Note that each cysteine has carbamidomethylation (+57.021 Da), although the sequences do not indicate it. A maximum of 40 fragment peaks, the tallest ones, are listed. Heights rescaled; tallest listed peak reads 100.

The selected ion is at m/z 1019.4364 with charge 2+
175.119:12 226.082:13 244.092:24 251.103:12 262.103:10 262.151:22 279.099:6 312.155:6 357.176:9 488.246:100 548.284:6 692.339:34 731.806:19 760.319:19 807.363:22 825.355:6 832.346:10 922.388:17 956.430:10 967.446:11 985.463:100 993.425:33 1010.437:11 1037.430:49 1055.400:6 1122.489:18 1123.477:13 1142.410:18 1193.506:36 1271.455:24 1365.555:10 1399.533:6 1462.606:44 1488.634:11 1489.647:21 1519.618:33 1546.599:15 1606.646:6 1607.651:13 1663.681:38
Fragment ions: {"175.12": "y1", "262.15": "y2", "488.25": "y4", "692.34": "y6", "807.36": "y7", "922.39": "y8", "993.43": "y9", "1193.51": "y11", "1365.56": "y13", "1462.61": "y14", "731.81": "y14^2", "1519.62": "y15", "760.32": "y15^2", "1606.65": "y16", "1663.68": "y17", "832.35": "y17^2", "262.10": "b3", "244.09": "b3-H2O", "357.18": "b4-H2O", "1010.44": "precursor-H2O^2"}
ID: SSSIGSGPGDAEADDGFPESR, probability 99%
Molecular formula: C82H124N24O37 | Intensity explained: 58% | Bonds covered: 14 of 20

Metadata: Source species: Homo sapiens. The sample: material: peripheral blood mononuclear cell nuclear extract; treatment: none (nuclear proteome); extract: nuclear extract, FASP digest; method: label-free, SAX fractionation; fraction: SAX pH 3. Ion dissociation was performed by HCD.